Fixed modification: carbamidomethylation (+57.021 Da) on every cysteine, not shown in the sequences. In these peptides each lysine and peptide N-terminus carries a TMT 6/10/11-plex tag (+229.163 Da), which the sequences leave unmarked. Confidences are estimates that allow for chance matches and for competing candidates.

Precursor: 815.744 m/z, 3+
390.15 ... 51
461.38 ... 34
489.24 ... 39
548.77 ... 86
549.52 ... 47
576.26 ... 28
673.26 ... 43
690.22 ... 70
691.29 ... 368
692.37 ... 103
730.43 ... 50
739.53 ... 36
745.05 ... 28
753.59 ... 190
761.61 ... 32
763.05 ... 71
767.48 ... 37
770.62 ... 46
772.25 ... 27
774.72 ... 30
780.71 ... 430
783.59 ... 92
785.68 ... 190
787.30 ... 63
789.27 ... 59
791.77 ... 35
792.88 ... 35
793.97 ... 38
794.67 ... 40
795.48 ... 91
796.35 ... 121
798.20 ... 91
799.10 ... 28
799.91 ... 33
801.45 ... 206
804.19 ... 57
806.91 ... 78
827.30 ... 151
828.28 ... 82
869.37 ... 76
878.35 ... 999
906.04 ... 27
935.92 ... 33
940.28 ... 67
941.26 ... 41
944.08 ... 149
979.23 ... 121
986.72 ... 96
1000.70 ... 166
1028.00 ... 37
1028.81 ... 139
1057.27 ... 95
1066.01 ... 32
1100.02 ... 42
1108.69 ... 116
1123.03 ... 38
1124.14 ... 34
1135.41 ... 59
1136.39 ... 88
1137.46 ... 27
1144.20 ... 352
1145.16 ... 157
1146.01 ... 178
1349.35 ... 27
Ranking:
* CVSDSQCGPERLPGGGILTGR [99%]
Modifications: only the fixed ones; Formula: C97[13C]4H170N31[15N]O34S2; Taxon: Homo sapiens; Neutral mass: 2444.210 Da
Marked peaks:
730.43,y8
827.30,y9 +P
548.77,y11 2+ +RL
770.62,y15 2+
878.35,y17 2+ +SQ
979.23,y19 2+ +SD
1028.81,y20 2+ +V
390.15,b1 +C
489.24,b2 +V
576.26,b3 +S
691.29,b4 +D
753.59,b11 2+
944.08,b16 2+
1000.70,b17 2+ +I
1057.27,b18 2+ +L
1136.39,b20 2+ +TG
692.37,b4 13C
828.28,y9 13C

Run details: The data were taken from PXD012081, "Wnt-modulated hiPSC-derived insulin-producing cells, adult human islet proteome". Species: Homo sapiens. The digestion used trypsin. Instrument and fragmentation method: Orbitrap Fusion, CID. Expect fragment mass errors of up to 0.5 m/z.